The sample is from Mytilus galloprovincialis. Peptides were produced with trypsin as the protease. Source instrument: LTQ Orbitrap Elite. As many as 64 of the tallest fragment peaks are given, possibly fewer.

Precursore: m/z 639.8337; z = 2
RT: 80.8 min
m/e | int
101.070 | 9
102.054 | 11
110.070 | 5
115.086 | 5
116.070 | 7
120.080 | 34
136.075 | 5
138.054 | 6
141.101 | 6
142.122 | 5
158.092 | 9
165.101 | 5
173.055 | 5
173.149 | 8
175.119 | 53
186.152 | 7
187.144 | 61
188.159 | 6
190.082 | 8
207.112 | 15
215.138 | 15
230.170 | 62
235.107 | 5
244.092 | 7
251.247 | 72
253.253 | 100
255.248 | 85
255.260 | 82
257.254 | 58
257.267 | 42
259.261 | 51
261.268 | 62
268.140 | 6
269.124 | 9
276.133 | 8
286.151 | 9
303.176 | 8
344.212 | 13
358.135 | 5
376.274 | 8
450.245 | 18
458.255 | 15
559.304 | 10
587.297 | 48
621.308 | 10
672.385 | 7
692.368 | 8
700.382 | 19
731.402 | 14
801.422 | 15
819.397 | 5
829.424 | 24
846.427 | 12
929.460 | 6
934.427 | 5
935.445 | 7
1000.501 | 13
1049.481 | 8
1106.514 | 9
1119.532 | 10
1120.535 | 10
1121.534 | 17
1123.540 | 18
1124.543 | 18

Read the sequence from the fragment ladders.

The precursor has m/z 639.8337 and charge 2+, which gives a neutral mass of 1277.653 Da.

The y series goes from the C-terminus, and its starting value is water plus a proton (19.018):
y1 175.119: +156.101 = R
y2 303.176: +128.057 = Q
y3 450.245: +147.069 = F
y5 692.368: +242.123 = possibly E + L/I (order not shown)
Beyond the last y ion, up to the whole peptide (MH+): 586.29 = a gap, left open

Start at 1.007 (a proton) and follow the b series from the N-terminus:
b1 344.212: +343.205 = N with the terminal +229.16
b2 458.255: +114.043 = N
b3 587.297: +129.042 = E
b4 700.382: +113.085 = L/I
b5 829.424: +129.042 = E
Last b -> MH+ - H2O (whole peptide): 431.23 = a gap, left open

Assigned peptide [TMT6plex]-NNELEFQR, theoretical mass 1277.657 Da. Telling L from I takes more than these masses.

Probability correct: 99%
Peak annotations: Imm-Q = 101.070; Imm-E = 102.054; Imm-F = 120.080; y1-17 = 158.092; y1 = 175.119; cleaved tag = 230.170; y2-17 = 286.151; y2 = 303.176; b1 = 344.212; y3 = 450.245; b2 = 458.255; a3 = 559.304; b3 = 587.297; a4 = 672.385; y5 = 692.368; b4 = 700.382; b5 = 829.424